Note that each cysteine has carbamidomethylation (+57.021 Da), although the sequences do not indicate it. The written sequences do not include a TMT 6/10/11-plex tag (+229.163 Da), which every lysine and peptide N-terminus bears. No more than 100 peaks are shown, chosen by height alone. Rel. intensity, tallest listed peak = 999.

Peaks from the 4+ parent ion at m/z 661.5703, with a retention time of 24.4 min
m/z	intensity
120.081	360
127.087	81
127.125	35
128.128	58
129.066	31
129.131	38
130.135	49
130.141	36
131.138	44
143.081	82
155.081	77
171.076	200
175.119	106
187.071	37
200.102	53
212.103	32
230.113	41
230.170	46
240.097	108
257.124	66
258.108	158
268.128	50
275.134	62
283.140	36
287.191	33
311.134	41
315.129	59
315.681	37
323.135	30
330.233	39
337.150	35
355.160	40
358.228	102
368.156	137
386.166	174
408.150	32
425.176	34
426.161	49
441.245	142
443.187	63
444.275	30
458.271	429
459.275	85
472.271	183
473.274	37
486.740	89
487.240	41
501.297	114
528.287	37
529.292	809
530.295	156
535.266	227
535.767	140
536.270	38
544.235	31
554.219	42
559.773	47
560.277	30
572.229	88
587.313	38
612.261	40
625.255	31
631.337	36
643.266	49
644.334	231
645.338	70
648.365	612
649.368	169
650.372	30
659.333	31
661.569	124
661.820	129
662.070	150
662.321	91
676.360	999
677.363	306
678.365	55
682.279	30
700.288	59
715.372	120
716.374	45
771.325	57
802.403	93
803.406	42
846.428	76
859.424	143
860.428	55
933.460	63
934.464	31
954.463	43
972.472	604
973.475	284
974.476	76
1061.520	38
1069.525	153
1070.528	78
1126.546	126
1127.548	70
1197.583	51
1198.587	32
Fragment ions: 676.36 is b5, 529.29 is b4, 648.37 is a5, 972.47 is y10, 458.27 is y4, 120.08 is imm(F), 677.36 is b5 isotope, 973.48 is y10 isotope, 644.33 is y6, 535.27 is y11^2, 171.08 is int. P(+15.99)G, 472.27 is b3, 386.17 is int. P(+15.99)GSQ, 649.37 is a5 isotope, 258.11 is int. P(+15.99)GS, 530.30 is b4 isotope, 1069.53 is y11, 662.07 is p^4 2nd isotope, 859.42 is y9, 441.25 is y4-NH3, 535.77 is y11^2 isotope, 661.82 is p^4 isotope, 1126.55 is y12, 661.57 is p^4, 715.37 is y7, 501.30 is a4, 240.10 is int. P(+15.99)GS-H2O, 175.12 is y1, 358.23 is b2, 802.40 is y8, 662.32 is p^4 3rd isotope, 486.74 is y10^2, 572.23 is int. P(+15.99)GSQGE, 459.28 is y4 isotope, 143.08 is int. AA, 127.09 is int. GP-CO, 1070.53 is y11 isotope, 155.08 is int. GP, 846.43 is b7, 974.48 is y10 2nd isotope, 1127.55 is y12 isotope, 645.34 is y6 isotope, 257.12 is int. GAAG, 443.19 is int. P(+15.99)GSQG, 933.46 is b8, 315.13 is int. QGE, 128.13 is reporter, 860.43 is y9 isotope, 678.37 is b5 2nd isotope, 200.10 is int. AGA, 1197.58 is y13, 268.13 is int. GPP(+15.99), 130.14 is reporter, 230.17 is intact tag, 716.37 is y7 isotope, 131.14 is reporter, 954.46 is y10-H2O, 803.41 is y8 isotope, 487.24 is y10^2 isotope, 355.16 is int. PP(+15.99)GS, 330.23 is a2, 129.13 is reporter, 536.27 is y11^2 2nd isotope, 587.31 is y5, 1061.52 is b9, 473.27 is b3 isotope, 187.07 is int. GE, 130.14 is reporter, 127.13 is reporter, 287.19 is b1, 1198.59 is y13 isotope, 129.07 is int. AG, 659.33 is b5-NH3, 934.46 is b8 isotope, 444.28 is a3, 650.37 is a5 2nd isotope
Match: GANGFP(+15.99)GSQGEAGAAGPP(+15.99)GSAGEP(+15.99)GLR (75%)

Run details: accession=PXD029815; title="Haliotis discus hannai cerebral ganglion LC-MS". The sample was prepared from Haliotis discus hannai. Conditions of this sample: run type: fraction series; material: cerebral ganglion; time of day: 00:00 (group D) and 12:00 (group L) mixed in TMT set. The proteins underwent trypsin digestion. MS/MS on LTQ FT, fragmentation by HCD.